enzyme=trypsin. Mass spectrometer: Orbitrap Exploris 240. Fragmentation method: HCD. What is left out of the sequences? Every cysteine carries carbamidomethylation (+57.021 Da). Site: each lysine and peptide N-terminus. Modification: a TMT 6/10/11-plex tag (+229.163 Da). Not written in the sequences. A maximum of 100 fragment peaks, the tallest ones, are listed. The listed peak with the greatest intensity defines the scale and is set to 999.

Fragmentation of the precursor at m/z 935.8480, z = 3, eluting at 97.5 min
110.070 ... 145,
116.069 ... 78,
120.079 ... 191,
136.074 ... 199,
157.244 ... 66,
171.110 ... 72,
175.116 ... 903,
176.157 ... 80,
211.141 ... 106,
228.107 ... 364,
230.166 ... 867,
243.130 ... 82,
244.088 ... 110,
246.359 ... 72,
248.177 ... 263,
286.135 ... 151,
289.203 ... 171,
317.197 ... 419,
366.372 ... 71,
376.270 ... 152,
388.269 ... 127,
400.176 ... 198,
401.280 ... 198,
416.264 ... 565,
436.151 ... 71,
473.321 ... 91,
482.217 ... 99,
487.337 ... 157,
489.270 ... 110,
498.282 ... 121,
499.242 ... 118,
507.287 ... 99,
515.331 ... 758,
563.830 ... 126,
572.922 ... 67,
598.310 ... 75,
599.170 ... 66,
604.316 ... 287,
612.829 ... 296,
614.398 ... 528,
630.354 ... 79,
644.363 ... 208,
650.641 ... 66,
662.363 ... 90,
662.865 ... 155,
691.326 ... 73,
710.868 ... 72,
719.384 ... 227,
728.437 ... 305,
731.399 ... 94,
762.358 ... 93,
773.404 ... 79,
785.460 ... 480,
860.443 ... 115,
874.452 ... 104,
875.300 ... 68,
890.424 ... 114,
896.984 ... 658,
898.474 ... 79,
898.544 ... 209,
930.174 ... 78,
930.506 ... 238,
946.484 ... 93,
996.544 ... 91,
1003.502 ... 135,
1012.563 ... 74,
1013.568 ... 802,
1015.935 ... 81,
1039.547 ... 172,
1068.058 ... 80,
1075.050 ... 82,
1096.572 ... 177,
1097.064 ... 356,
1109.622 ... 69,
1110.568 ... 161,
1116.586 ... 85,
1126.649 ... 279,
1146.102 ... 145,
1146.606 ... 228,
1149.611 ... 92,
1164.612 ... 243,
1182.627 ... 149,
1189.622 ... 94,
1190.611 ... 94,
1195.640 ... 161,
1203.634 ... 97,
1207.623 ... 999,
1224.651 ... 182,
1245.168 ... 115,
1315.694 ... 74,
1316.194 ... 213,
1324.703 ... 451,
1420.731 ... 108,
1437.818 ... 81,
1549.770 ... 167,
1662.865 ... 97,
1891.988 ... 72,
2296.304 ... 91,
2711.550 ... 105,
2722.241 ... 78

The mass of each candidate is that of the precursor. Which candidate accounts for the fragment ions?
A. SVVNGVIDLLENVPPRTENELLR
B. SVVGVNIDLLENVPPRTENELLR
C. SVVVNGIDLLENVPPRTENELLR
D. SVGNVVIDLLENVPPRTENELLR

C. Matched ions (b and y): 20 for A, 21 for B, 24 for C and 18 for D.

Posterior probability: 0.99
Identified fragments:
mz,ion
175.116,y1
401.280,y3
644.363,y5
773.404,y6
874.452,y7
1224.651,y10
612.829,y10++
662.363,y11++
719.384,y12++
896.984,y15++
1039.547,y18++
1096.572,y19++
1146.102,y20++
1195.640,y21++
1245.168,y22++
317.197,b1
416.264,b2
515.331,b3
614.398,b4
728.437,b5
785.460,b6
898.544,b7
1013.568,b8
1126.649,b9
1110.568,y9-NH3
1207.623,y10-NH3
604.316,y10-NH3++
1420.731,y12-NH3
710.868,y12-NH3++
1549.770,y13-NH3
1662.865,y14-NH3
996.544,b8-NH3
1109.622,b9-NH3
289.203,a1
388.269,a2
487.337,a3
930.174,p-NH3+++
171.110,GI internal
243.130,LE internal
244.088,EN internal
286.135,GID internal
400.176,NGID internal
230.166,intact tag
930.506,p-NH3+++ iso1
1097.064,y19++ iso1
1146.606,y20++ iso1